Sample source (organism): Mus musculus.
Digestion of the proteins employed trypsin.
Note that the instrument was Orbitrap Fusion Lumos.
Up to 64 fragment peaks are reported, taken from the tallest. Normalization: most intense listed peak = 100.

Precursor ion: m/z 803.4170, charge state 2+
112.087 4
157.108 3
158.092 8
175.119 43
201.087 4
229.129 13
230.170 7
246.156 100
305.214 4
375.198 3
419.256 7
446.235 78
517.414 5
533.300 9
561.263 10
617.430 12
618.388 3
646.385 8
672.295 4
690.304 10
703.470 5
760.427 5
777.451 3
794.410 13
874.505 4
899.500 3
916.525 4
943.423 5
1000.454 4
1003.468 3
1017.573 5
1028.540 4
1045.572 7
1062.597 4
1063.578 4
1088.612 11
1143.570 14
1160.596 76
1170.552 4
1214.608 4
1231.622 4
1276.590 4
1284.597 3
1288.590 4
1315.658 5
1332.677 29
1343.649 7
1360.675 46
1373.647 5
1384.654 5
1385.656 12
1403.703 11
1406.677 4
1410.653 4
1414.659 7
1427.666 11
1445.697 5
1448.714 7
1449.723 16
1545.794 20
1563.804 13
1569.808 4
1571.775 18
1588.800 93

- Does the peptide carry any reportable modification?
  Yes. Mods: a TMTpro tag on the N-terminus.

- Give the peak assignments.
  immonium R-NH3 (112.087); y_1-H2O+ (157.108); y_1-NH3+ (158.092); y_1+ (175.119); internal-AE (201.087); y_2-NH3+ (229.129); y_2+ (246.156); intact tag (305.214); y_3+ (375.198); b_1+ (419.256); y_4+ (446.235); b_2+ (533.300); y_5+ (561.263); a_3+ (618.388); b_3+ (646.385); y_6-H2O+ (672.295); y_6+ (690.304); b_4+ (760.427); prec-H2O++ (794.410); b_5-NH3+ (899.500); b_5+ (916.525); y_8-NH3+ (943.423); a_6+ (1017.573); b_6-NH3+ (1028.540); b_6+ (1045.572); b_7-NH3+ (1143.570); b_7+ (1160.596); y_10-NH3+ (1170.552); b_8-NH3+ (1214.608); b_8+ (1231.622); a_9+ (1332.677); b_9-NH3+ (1343.649); b_9+ (1360.675)

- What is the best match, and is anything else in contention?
  [+304.2071]-NNLNREDAEAR
Est. probability: 0.99

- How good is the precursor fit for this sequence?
  From the calculated m/z, 803.4168, an error of +0.2 ppm follows.

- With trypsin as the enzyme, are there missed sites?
  The sequence shows 1: after R5.

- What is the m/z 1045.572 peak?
  The m/z 1045.572 peak is b_6+, meaning the first 6 residues (NNLNRE), charge 1+.

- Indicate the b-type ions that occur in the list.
  b1, b2, b3, b4, b5, b6, b7, b8 and b9.